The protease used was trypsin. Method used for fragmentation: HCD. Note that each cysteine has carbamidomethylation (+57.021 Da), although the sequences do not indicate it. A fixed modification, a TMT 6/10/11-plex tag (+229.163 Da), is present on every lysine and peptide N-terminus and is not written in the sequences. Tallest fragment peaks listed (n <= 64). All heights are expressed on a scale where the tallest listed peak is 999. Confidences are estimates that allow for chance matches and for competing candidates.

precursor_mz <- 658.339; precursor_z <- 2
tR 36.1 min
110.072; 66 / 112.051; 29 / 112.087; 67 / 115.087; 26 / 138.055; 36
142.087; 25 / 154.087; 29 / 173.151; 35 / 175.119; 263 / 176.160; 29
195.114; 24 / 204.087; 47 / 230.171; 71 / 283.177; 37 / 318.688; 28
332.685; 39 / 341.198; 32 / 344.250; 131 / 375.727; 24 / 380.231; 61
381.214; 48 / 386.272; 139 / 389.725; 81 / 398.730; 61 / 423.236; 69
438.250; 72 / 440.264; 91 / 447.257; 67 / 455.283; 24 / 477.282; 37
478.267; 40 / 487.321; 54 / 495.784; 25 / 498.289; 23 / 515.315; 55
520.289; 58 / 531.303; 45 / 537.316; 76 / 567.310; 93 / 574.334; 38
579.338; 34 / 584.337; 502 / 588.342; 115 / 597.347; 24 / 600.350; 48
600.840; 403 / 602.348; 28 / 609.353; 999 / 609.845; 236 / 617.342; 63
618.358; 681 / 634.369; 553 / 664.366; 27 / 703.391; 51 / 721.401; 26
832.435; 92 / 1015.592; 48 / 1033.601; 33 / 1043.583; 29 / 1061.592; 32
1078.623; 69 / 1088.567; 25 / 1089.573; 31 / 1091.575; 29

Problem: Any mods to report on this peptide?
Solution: Yes, it carries phosphorylation on S3.

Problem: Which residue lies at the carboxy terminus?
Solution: R = arginine.

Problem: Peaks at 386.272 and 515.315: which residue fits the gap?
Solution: A difference of 129.043 is observed; it matches glutamate (E), residue mass 129.043.

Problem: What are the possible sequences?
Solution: RES[+79.9663]PPPPAR
Match confidence: 0.99

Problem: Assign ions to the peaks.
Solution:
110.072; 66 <?> / 112.051; 29 <?> / 112.087; 67 <imm R-17> / 115.087; 26 <?> / 138.055; 36 <?>
142.087; 25 <?> / 154.087; 29 <?> / 173.151; 35 <?> / 175.119; 263 <y1> / 176.160; 29 <?>
195.114; 24 <internal-PP> / 204.087; 47 <?> / 230.171; 71 <tag ion> / 283.177; 37 <?> / 318.688; 28 <?>
332.685; 39 <?> / 341.198; 32 <b4-98^2+> / 344.250; 131 <?> / 375.727; 24 <?> / 380.231; 61 <?>
381.214; 48 <?> / 386.272; 139 <b1> / 389.725; 81 <b5-98^2+> / 398.730; 61 <?> / 423.236; 69 <y4-17>
438.250; 72 <b6-98^2+> / 440.264; 91 <y4> / 447.257; 67 <?> / 455.283; 24 <?> / 477.282; 37 <?>
478.267; 40 <?> / 487.321; 54 <a2> / 495.784; 25 <?> / 498.289; 23 <b2-17> / 515.315; 55 <b2>
520.289; 58 <y5-17> / 531.303; 45 <?> / 537.316; 76 <y5> / 567.310; 93 <?> / 574.334; 38 <?>
579.338; 34 <?> / 584.337; 502 <b3-98> / 588.342; 115 <?> / 597.347; 24 <?> / 600.350; 48 <?>
600.840; 403 <?> / 602.348; 28 <?> / 609.353; 999 <parent-98^2+> / 609.845; 236 <?> / 617.342; 63 <y6-17>
618.358; 681 <?> / 634.369; 553 <y6> / 664.366; 27 <?> / 703.391; 51 <y7-98> / 721.401; 26 <?>
832.435; 92 <y8-98> / 1015.592; 48 <?> / 1033.601; 33 <?> / 1043.583; 29 <b8-98> / 1061.592; 32 <?>
1078.623; 69 <?> / 1088.567; 25 <?> / 1089.573; 31 <?> / 1091.575; 29 <?>

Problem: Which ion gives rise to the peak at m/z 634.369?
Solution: The peak at m/z 634.369 is the ion y6, which here means the last 6 residues (PPPPAR), charge 1+.

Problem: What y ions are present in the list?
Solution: y1, y4, y5 and y6.

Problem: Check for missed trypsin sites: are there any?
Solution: 1, C-terminal to R1.

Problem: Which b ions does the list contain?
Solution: b1 and b2.